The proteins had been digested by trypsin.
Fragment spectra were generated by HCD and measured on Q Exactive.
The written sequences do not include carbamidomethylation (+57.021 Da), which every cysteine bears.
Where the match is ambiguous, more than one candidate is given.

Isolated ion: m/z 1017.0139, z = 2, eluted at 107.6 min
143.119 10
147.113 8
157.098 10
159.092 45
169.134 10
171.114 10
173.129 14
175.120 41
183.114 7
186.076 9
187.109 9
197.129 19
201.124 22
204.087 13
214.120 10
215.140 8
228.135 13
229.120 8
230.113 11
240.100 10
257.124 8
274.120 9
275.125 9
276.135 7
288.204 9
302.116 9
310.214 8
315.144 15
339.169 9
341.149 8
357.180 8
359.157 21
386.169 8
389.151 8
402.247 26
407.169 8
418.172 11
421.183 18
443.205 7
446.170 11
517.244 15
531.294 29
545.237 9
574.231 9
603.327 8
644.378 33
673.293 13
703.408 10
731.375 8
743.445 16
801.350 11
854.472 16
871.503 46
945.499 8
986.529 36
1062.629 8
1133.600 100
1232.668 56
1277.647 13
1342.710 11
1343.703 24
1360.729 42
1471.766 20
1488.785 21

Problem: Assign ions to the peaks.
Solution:
y(1) +R 175.120
y(2) +L 288.204
y(3) +N 402.247
y(4) +E 531.294
y(5) +L 644.378
y(6) +V 743.445
y(7) +Q 871.503
y(8) +D 986.529
y(9) +F 1133.600
y(10) +V 1232.668
y(11) +Q 1360.729
y(12) +Q 1488.785
b(2) +VG 157.098
b(4) +SD 359.157
b(5) +W 545.237
b(6) +Q 673.293
b(7) +Q 801.350
y(7)-NH3 854.472
y(11)-H2O 1342.710
y(11)-NH3 1343.703
y(12)-NH3 1471.766
b(4)-H2O 341.149
a(5) 517.244
internal QV 228.135
internal QQ 257.124
internal DW-CO 274.120
internal DW 302.116
internal WQ 315.144
internal LEN-H2O 339.169
internal LEN 357.180
internal WQQ 443.205
internal GSDW 446.170
W immonium 159.092

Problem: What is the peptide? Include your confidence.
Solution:
1. VGSDWQQVFDQVLENLR	99%

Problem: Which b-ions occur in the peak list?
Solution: b2, b4, b5, b6 and b7.

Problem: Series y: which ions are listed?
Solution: y1, y2, y3, y4, y5, y6, y7, y8, y9, y10, y11 and y12.